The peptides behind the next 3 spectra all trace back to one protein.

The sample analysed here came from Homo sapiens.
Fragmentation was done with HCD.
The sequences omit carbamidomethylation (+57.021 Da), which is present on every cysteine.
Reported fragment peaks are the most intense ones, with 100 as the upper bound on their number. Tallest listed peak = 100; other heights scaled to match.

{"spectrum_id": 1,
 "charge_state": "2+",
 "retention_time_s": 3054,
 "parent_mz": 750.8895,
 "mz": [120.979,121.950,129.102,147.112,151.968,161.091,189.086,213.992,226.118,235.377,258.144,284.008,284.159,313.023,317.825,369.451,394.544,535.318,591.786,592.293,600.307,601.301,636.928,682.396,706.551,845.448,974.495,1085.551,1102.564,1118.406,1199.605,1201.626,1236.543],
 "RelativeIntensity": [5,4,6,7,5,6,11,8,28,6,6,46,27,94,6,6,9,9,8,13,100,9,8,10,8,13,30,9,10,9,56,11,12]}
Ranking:
1. TSLPQEYFLFQK	99%
Explained peaks: y1 = 147.11 | y4 = 535.32 | y5 = 682.40 | y6 = 845.45 | y7 = 974.50 | y8 = 1102.56 | y9 = 1199.61 | y9++ = 600.31 | b2 = 189.09 | y1-H2O = 129.10 | y2-NH3 = 258.14 | y9-NH3++ = 591.79 | b3-H2O = 284.16 | a2 = 161.09 | int PQ = 226.12

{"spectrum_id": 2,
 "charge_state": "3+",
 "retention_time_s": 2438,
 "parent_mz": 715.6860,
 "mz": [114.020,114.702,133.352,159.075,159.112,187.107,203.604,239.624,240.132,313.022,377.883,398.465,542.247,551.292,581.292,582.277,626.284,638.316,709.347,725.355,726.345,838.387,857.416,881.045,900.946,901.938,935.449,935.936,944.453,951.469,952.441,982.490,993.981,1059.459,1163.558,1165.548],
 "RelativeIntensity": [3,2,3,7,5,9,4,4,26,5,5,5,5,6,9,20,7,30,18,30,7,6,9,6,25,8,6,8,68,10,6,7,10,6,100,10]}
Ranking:
1. ASVSSSLNHVPDLEAGPSSYK	99%
Explained peaks: y5 = 581.29 | y6 = 638.32 | y7 = 709.35 | y8 = 838.39 | y9 = 951.47 | y11 = 1163.56 | y11++ = 582.28 | y16++ = 857.42 | y17++ = 900.95 | y18++ = 944.45 | y19++ = 993.98 | b2 = 159.08 | b10 = 982.49 | y18-H2O++ = 935.45 | y18-NH3++ = 935.94 | b3-H2O = 240.13 | int SV-CO = 159.11 | int SV = 187.11

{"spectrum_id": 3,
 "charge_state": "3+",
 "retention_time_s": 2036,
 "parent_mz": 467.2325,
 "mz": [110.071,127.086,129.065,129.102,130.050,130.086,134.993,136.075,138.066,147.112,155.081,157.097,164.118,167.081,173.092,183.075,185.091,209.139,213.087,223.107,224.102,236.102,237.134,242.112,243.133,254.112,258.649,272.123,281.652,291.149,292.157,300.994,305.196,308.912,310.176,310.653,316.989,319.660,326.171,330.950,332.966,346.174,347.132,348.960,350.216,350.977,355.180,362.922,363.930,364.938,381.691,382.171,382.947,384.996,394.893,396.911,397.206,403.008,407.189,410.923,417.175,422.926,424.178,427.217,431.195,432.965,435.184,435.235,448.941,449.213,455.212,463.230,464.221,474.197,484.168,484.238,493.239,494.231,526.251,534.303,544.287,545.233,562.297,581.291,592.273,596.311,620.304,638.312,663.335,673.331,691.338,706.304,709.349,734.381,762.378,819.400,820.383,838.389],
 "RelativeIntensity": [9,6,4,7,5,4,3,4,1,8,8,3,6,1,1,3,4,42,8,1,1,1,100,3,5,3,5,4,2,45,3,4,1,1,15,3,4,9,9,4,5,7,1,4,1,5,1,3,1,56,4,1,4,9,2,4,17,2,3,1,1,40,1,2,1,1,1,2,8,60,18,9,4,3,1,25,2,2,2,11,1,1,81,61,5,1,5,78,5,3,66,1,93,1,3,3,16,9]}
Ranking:
1. HVPDLEAGPSSYK	99%
Explained peaks: y1 = 147.11 | y2 = 310.18 | y3 = 397.21 | y4 = 484.24 | y5 = 581.29 | y5++ = 291.15 | y6 = 638.31 | y6++ = 319.66 | y7 = 709.35 | y7++ = 355.18 | y8 = 838.39 | b2 = 237.13 | b4 = 449.21 | b5 = 562.30 | b5++ = 281.65 | b6 = 691.34 | b6++ = 346.17 | b7 = 762.38 | b7++ = 381.69 | b8 = 819.40 | y1-H2O = 129.10 | y1-NH3 = 130.09 | y6-H2O = 620.30 | y6-H2O++ = 310.65 | y8-H2O = 820.38 | b5-H2O = 544.29 | b6-H2O = 673.33 | b10-H2O++ = 493.24 | a2 = 209.14 | a5 = 534.30 | a7 = 734.38 | int GP-CO = 127.09 | int AG = 129.07 | int GP = 155.08 | int PS-CO = 157.10 | int PS-H2O = 167.08 | int PS = 185.09 | int PD = 213.09 | int GPS-H2O = 224.10 | int GPS = 242.11 | int LE = 243.13 | int PSS-H2O = 254.11 | int PSS = 272.12 | int PDL = 326.17 | int PSSY = 435.18 | int PDLE = 455.21 | int PDLEA = 526.25 | Imm-H = 110.07 | Imm-Y = 136.08

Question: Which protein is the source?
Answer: Splicing regulator RBM11 (RBM11, P57052).

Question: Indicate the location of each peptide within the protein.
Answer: TSLPQEYFLFQK (132-143), ASVSSSLNHVPDLEAGPSSYK (168-188), HVPDLEAGPSSYK (176-188).

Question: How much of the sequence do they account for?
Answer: The coverage comes to 33 of 281 residues, or 12%.